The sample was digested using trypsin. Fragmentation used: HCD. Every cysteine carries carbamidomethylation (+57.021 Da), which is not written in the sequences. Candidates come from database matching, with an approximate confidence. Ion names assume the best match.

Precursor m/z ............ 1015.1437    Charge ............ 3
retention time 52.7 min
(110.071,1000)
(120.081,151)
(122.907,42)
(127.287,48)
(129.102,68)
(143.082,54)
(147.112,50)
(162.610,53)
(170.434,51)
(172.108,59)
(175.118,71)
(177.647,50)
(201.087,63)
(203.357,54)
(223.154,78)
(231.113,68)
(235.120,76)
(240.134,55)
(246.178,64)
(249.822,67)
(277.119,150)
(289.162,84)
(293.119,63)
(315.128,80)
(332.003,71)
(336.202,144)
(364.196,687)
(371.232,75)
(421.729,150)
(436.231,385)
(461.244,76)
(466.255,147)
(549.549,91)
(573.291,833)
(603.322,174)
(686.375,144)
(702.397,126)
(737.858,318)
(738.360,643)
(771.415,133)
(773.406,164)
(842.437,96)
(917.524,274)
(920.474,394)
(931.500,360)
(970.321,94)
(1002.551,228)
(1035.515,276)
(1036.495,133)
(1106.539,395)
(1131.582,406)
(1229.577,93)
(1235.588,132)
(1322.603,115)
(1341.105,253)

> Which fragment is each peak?
110.071 (imm H); 573.291 (y4); 364.196 (b3); 1131.582 (b12); 1106.539 (y9); 920.474 (y7); 436.231 (y3); 931.500 (b10); 1035.515 (y8); 1002.551 (b11); 603.322 (b6); 773.406 (y6); 120.081 (imm F); 421.729 (b9-H2O²⁺); 277.119 (int(EF)); 466.255 (b10²⁺); 336.202 (a3); 686.375 (y5); 771.415 (b8-H2O); 1235.588 (y10); 702.397 (b7); 1322.603 (y11); 289.162 (y2); 315.128 (int(ENA)); 461.244 (b4); 235.120 (int(HP)); 175.118 (y1); 201.087 (int(AE)); 240.134 (int(PAA)); 143.082 (int(AA))

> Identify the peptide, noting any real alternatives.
{"(ac)-ALHPAAVSAAAEFENAESEADFSIHFNR": "99%"}

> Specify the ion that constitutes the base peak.
For m/z 110.071, the assignment is imm H: the immonium ion of histidine.